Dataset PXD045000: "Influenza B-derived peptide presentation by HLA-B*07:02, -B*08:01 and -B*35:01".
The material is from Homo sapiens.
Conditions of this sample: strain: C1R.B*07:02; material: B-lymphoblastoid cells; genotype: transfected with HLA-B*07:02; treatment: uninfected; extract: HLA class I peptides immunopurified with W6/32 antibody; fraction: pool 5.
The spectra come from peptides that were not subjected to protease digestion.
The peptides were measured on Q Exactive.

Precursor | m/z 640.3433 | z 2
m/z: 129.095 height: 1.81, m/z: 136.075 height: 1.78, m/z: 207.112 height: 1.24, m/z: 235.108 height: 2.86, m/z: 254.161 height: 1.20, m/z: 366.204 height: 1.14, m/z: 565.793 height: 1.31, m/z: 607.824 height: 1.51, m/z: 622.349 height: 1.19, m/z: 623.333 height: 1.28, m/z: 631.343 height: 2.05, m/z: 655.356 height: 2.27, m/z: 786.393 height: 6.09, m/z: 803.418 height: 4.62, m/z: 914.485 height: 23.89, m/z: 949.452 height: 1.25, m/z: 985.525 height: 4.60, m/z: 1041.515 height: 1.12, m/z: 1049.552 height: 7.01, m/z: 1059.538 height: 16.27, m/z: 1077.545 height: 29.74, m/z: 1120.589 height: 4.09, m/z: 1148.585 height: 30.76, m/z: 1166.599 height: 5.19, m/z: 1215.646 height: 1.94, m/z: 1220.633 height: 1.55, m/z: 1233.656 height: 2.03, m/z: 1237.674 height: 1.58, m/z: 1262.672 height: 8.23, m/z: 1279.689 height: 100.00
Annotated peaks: 1279.689 = precursor; 1148.585 = b_10; 1077.545 = b_9; 914.485 = b_8; 1059.538 = b_9-18; 1049.552 = a_9; 786.393 = b_7; 1120.589 = a_10; 235.108 = internal YA; 655.356 = b_6; 631.343 = precursor-18^2; 136.075 = imm. Y; 565.793 = b_10-18^2; 207.112 = internal YA-28; 254.161 = b_2; 366.204 = y_3
Top hit: RPKGSEMKYAL
P(correct): 0.99
Next best: none
Modified residues: none
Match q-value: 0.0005
From protein: Myb-binding protein 1A (MYBBP1A, Q9BQG0)
Position in protein: 64-74
Species: Homo sapiens
Order taken from the database: R1-P2, K3-E6